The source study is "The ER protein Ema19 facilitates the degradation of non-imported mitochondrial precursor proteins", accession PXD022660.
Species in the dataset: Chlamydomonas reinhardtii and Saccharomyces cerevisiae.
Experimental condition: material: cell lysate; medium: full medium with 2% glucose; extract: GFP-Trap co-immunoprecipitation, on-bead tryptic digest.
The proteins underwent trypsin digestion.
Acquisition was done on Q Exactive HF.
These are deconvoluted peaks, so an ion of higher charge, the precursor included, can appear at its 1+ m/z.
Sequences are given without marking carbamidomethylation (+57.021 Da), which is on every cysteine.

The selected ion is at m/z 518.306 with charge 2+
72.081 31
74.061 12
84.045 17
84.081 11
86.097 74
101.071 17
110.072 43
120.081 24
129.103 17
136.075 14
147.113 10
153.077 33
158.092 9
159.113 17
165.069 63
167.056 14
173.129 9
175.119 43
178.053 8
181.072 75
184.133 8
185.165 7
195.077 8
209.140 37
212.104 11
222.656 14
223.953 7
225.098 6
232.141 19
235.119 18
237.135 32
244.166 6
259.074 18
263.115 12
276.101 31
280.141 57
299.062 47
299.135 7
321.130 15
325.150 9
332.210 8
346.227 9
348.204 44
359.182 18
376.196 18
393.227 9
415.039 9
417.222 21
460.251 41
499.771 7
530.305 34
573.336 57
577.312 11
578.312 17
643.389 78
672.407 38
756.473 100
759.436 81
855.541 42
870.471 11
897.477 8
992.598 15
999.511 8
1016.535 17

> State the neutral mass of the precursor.
Neutral mass: 1034.597 Da; formula: (m/z − 1.00728) × 2.

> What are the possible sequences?
[Carbamyl]-HVILLANGR
Chance of being right: 0.85

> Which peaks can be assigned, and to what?
72.081 -> imm. V; 86.097 -> imm. L/I; 110.072 -> imm. H; 153.077 -> a1; 158.092 -> y1-NH3; 175.119 -> y1; 181.072 -> b1; 232.141 -> y2; 280.141 -> b2; 393.227 -> b3; 417.222 -> y4; 530.305 -> y5; 643.389 -> y6; 756.473 -> y7; 855.541 -> y8

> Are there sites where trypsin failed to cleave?
Zero.

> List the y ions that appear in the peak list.
y1, y2, y4, y5, y6, y7 and y8.

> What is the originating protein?
Adenosylhomocysteinase (SAH1, P39954, Saccharomyces cerevisiae), residues 338 to 346.

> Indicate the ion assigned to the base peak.
mz=756.473; ion=y7; description=the last 7 residues (ILLANGR), charge 1+